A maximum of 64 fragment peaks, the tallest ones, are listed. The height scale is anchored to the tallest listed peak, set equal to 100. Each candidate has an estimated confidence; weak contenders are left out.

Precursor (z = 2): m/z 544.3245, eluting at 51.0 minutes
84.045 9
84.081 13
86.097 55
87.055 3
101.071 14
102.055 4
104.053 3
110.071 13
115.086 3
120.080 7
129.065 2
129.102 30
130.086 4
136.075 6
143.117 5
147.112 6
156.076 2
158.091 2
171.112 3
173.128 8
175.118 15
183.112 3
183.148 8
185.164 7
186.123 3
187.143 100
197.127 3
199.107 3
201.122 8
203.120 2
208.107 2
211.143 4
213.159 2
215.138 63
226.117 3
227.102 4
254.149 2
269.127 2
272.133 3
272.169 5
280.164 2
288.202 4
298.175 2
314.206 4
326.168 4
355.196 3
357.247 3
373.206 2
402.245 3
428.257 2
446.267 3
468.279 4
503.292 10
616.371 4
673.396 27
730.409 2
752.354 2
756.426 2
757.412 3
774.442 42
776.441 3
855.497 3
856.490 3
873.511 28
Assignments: 175.118: y1 +R | 402.245: y3 +LN | 503.292: y4 +T | 616.371: y5 +L | 673.396: y6 +G | 774.442: y7 +T | 873.511: y8 +V | 215.138: b2 +TL | 314.206: b3 +V | 158.091: y1-17 | 272.133: y2-17 | 756.426: y7-18 | 757.412: y7-17 | 855.497: y8-18 | 856.490: y8-17 | 428.257: y8-18^2+ | 197.127: b2-18 | 187.143: a2 | 143.117: int. GL-28 | 171.112: int. GL | 173.128: int. VT-28 | 183.112: int. VT-18 | 185.164: int. LV-28 | 201.122: int. VT | 213.159: int. LV | 373.206: int. TGLT | 86.097: immonium L/I | 87.055: immonium N
Ranking:
1. TLVTGLTLNR (99%)
Modifications: none; Theoretical neutral mass: 1086.6397 Da; Precursor mass error: -4.8 ppm; Intensity explained: 69%; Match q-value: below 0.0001; Source protein: Uncharacterized protein (NITMOv2_0433, A0A0K2G7L6)

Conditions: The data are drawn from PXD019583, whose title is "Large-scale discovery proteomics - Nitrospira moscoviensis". Sample source (organism): Nitrospira moscoviensis. Sample conditions: run type: fraction series; strain: M-1; genome: NZ_CP011801.1; material: cells; medium: NOB mineral salts medium with nitrite; setting: membrane bioreactor, steady state; extract: soluble protein fraction, high pH reversed-phase fractionated; fraction: high pH fraction 6. Protein digestion was performed with trypsin. Source instrument: Q Exactive.